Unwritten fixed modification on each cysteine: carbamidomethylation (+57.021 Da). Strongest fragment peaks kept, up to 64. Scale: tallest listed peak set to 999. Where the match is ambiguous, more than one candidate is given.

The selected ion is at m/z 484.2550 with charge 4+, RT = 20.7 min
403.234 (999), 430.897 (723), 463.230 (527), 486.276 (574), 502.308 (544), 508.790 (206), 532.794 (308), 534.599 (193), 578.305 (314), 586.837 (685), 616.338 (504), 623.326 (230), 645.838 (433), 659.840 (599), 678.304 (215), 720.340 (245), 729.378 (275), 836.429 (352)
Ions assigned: 403.234 is y3 | 659.840 is b11 2+ | 486.276 is b4 | 502.308 is y4 | 616.338 is y5 | 836.429 is y7 | 578.305 is b10 2+ | 623.326 is b5
Call: RISEHAEKFGYNVVER
Estimated confidence: good, 90%
Mods: none
Formula: C85H132N26O26
Theoretical neutral mass: 1932.9806 Da
Mass error: +5.3 ppm
Backbone bonds with an ion: 7 of 15
Measured neutral mass: 1932.991 Da
Order taken from the database: R1-E4, A6-F9, V14-R16

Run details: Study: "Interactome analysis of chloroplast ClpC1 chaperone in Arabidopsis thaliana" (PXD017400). Source organism: Arabidopsis thaliana. Sample conditions: material: rosette leaf, StrepTactin affinity eluate. Enzyme used for proteolysis: trypsin. Mass spectrometer: Q Exactive.